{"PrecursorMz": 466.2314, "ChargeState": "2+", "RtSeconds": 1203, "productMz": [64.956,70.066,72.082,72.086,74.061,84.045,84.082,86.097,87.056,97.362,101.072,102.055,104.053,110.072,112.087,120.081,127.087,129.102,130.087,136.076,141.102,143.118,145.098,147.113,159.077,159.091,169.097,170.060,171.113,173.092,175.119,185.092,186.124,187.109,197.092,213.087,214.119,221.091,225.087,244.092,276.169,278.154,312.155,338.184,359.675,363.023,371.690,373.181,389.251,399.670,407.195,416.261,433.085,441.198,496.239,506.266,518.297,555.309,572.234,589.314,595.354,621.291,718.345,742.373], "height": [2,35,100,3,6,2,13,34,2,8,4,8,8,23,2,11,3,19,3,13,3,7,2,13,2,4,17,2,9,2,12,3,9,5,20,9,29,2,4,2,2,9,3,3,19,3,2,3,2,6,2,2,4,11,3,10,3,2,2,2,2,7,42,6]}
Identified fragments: immonium P (70.066), immonium V (72.082), immonium E-H2O (84.045), immonium K-NH3 (84.082), immonium N (87.056), immonium E (102.055), immonium M (104.053), y1-H2O (129.102), y1-NH3 (130.087), y1 (147.113), int. PD-CO (185.092), a2 (186.124), b2-NH3 (197.092), int. PD (213.087), b2 (214.119), y2 (278.154), int. PDV (312.155), y6^2 (359.675), y3 (407.195), int. PDVE (441.198), y4 (506.266), int. PDVEM (572.234), y5 (621.291), y6 (718.345)
Interpretation: VNPDVEMK
ID confidence: confident
Modifications: none
Intensity explained: 62%
From protein: Nucleoside-binding protein (Pden_1766, A1B2W9)
Position in protein: 178-185
Organism: Paracoccus denitrificans
Observed mass: 930.448 Da

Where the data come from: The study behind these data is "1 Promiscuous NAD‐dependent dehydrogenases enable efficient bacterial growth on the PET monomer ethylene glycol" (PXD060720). Species of origin: Paracoccus denitrificans SD1. Experimental condition: material: cells. Proteins were digested with trypsin. MS instrument: Orbitrap Exploris 480 | fragmentation: HCD.